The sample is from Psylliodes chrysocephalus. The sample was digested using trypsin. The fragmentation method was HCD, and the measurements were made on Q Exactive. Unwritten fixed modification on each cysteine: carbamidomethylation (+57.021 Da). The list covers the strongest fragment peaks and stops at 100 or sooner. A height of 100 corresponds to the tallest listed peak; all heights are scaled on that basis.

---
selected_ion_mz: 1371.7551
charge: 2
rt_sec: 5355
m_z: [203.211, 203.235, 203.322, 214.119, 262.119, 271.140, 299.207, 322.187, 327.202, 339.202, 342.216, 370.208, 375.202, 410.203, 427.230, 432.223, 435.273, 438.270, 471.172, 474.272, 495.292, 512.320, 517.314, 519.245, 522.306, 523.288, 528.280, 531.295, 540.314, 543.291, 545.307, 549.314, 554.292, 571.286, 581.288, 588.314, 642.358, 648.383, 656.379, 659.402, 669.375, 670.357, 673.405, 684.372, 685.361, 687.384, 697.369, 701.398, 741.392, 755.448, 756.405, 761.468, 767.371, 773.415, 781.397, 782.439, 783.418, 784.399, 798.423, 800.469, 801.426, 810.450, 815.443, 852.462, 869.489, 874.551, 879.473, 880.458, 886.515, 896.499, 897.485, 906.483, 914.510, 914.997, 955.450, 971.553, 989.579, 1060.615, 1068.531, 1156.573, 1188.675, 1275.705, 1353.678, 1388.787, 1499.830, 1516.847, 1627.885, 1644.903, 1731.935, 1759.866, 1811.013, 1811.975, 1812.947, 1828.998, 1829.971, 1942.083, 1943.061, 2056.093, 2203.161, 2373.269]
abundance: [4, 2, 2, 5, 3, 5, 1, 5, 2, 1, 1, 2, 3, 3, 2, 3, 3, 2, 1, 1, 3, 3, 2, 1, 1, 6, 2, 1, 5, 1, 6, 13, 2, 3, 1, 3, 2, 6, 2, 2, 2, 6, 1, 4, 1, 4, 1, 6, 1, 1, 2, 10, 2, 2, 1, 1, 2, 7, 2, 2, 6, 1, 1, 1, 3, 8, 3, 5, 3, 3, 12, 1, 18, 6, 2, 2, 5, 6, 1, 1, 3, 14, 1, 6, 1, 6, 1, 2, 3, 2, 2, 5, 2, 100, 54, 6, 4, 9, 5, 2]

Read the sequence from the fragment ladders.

Neutral precursor mass: 2741.496 Da, from m/z 1371.7551 at charge 2+.

y ladder from the C-terminus, baseline water + proton = 19.018:
y2 322.187: +303.169 = perhaps F + R (order unknown)
y3 435.273: +113.086 = L/I
y4 549.314: +114.041 = N
y5 648.383: +99.069 = V
y6 761.468: +113.085 = L/I
y7 874.551: +113.083 = L/I
y8 989.579: +115.028 = D
y9 1060.615: +71.036 = A
y10 1188.675: +128.060 = Q
y11 1275.705: +87.030 = S
y12 1388.787: +113.082 = L/I
y13 1516.847: +128.060 = Q
y14 1644.903: +128.056 = Q
y15 1731.935: +87.032 = S
y16 1828.998: +97.063 = P
y17 1942.083: +113.085 = L/I
Last y -> MH+ (whole peptide): 800.42 = an unassigned stretch

We read the b series from the N-terminus, starting from a proton (1.007):
b2 214.119: +213.112 = perhaps G + R, or N + V (order unknown)
b3 271.140: +57.021 = G
b4 370.208: +99.068 = V
b5 427.230: +57.022 = G
b6 540.314: +113.084 = L/I
b7 687.384: +147.070 = F
b8 801.426: +114.042 = N
b9 914.510: +113.084 = L/I

The steps fix <gap 213.112>GVGLFNLPSQQLSQADLLVNL<gap 303.169>, where a mass stands for residues that they leave open. L is written for L/I.

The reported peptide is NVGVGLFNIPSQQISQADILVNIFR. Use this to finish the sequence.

NV accounts for the 213.112 gap (calc. 213.111).
FR accounts for the 303.169 gap (calc. 303.170).
Its calculated mass is 2741.486 Da, and the precursor gives 2741.496.

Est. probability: 0.99
Fragment matches:
214.12	b2
262.12	internal FN
271.14	b3
322.19	y2
327.20	internal LVN
342.22	a4
370.21	b4
375.20	internal LFN
410.20	b5-NH3
427.23	b5
432.22	internal GLFN
435.27	y3
474.27	internal VNIF
512.32	a6
522.31	b6-H2O
523.29	b6-NH3
540.31	b6
549.31	y4
554.29	internal PSQQI
648.38	y5
669.38	b7-H2O
670.36	b7-NH3
687.38	b7
761.47	y6
783.42	b8-H2O
784.40	b8-NH3
801.43	b8
874.55	y7
886.52	a9
896.50	b9-H2O
897.49	b9-NH3
906.48	y16-NH3 2+
914.51	b9
915.00	y16 2+
989.58	y8
1060.62	y9
1188.68	y10
1275.71	y11
1388.79	y12
1499.83	y13-NH3
1516.85	y13
1627.89	y14-NH3
1644.90	y14
1731.94	y15
1811.98	y16-NH3
1829.00	y16
1942.08	y17